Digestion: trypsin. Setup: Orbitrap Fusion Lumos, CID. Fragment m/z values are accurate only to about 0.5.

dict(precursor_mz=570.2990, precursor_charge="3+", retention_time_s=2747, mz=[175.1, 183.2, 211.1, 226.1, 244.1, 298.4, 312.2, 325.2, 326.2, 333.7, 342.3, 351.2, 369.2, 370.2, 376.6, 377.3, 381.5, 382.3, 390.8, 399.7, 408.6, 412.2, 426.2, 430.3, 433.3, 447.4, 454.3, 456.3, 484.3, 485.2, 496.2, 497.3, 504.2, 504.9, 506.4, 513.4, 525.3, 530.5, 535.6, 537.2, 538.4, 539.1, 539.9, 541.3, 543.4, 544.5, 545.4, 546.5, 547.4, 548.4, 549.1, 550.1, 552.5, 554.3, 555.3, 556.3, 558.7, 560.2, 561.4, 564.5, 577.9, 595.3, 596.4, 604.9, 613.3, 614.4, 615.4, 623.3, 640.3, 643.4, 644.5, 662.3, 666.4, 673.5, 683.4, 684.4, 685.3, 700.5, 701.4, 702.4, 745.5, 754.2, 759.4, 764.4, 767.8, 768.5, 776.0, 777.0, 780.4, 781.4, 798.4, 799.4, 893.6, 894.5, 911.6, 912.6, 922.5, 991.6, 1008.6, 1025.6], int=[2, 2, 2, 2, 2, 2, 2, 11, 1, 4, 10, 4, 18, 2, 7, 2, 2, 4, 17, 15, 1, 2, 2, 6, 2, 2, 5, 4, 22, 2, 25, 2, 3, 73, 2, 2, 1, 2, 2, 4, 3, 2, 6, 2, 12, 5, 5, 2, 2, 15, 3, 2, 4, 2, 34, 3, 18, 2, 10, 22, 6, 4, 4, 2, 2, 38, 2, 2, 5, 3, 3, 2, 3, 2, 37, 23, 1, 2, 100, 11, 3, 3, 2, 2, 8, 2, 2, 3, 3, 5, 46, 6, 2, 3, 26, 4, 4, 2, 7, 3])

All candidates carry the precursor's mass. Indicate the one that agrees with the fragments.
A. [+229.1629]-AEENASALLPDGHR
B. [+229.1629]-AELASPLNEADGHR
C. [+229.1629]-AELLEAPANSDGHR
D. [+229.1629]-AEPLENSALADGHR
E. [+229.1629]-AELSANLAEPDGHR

B. Matched b and y fragment ions: 8 for A, 21 for B, 9 for C, 10 for D and 16 for E.

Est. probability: 99%
Identified fragments: 312.2 is y(2); 369.2 is y(3); 484.3 is y(4); 555.3 is y(5); 684.4 is y(6); 798.4 is y(7); 399.7 is y(7)(2+); 504.9 is y(9)(2+); 548.4 is y(10)(2+); 430.3 is b(2); 543.4 is b(3); 614.4 is b(4); 701.4 is b(5); 911.6 is b(7); 1025.6 is b(8); 577.9 is b(9)(2+); 613.3 is b(10)(2+); 666.4 is y(6)-H2O; 412.2 is b(2)-H2O; 596.4 is b(4)-H2O; 683.4 is b(5)-H2O; 564.5 is precursor-H2O(3+); 370.2 is y(3) 13C; 485.2 is y(4) 13C; 544.5 is b(3) 13C; 556.3 is y(5) 13C; 615.4 is b(4) 13C; 685.3 is y(6) 13C; 702.4 is b(5) 13C; 799.4 is y(7) 13C; 912.6 is b(7) 13C